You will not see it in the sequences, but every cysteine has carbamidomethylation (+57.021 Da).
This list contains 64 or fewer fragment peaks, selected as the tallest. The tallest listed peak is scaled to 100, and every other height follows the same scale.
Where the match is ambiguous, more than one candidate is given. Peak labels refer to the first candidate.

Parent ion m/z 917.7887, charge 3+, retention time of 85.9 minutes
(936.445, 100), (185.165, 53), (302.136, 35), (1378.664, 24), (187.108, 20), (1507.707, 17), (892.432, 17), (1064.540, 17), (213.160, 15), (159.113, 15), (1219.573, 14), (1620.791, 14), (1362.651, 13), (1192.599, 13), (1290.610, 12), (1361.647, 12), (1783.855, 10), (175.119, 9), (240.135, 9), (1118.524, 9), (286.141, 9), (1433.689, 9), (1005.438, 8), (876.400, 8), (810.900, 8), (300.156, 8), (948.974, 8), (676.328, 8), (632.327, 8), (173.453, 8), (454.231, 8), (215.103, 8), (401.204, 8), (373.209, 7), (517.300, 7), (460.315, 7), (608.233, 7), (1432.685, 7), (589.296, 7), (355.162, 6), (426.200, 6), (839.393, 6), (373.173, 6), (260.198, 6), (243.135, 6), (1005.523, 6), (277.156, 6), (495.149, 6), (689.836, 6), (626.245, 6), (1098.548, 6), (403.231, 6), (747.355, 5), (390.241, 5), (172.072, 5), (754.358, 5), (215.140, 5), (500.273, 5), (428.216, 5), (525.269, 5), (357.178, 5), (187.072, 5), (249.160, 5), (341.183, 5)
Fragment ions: internal GN = 172.07, y1 = 175.12, a2 = 185.17, internal GE = 187.07, b2 = 213.16, internal EL-CO = 215.14, internal EL = 243.14, internal LY-CO = 249.16, internal LY = 277.16, internal GEV = 286.14, internal GEL = 300.16, internal SGEV = 373.17, internal LLY = 390.24, y3 = 403.23, y5 = 589.30, y6 = 676.33, y12²⁺ = 689.84, y13²⁺ = 754.36, y14²⁺ = 810.90, y7 = 839.39, y15²⁺ = 892.43, y8 = 936.45, y16²⁺ = 948.97, y17²⁺ = 1005.52, y9 = 1064.54, y19²⁺ = 1098.55, y10 = 1192.60, y12-NH3 = 1361.65, y12-NH3 isotope = 1362.65, y12 = 1378.66, y13 = 1507.71, y14 = 1620.79, y15 = 1783.86
Best candidate: LVGNGDGELLYLEGEQKPYSGEVER - firm
Elemental formula: C120H187N31O43
Error: +1.6 ppm
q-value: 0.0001
Protein's organism: Fusobacterium nucleatum
Observed mass: 2750.344 Da
Residues whose order the peaks leave open: L1-V2, G3-D6, G7-E8, G14-E15, G21-E22, V23-E24
Likely interfering peptide: SVDVAAATLEEDDQELK (2+, m/z 916.94): b2 = 187.11, y2 = 260.20, b3 = 302.14, b4 = 401.20, y4 = 517.30, y5 = 632.33, y6 = 747.36, y7 = 876.40, y8 = 1005.44, y9 = 1118.52, y10 = 1219.57, y11 = 1290.61, y13 = 1432.69

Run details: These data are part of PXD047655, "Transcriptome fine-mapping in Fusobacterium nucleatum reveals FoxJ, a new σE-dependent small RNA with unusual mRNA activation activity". The specimen is from Fusobacterium nucleatum subsp. nucleatum ATCC 23726. The sample: strain: ATCC 23726; material: cells; genome: NZ_CP028109.1. Proteins were subjected to digestion with trypsin. Instrument = Orbitrap Fusion; fragmentation = HCD.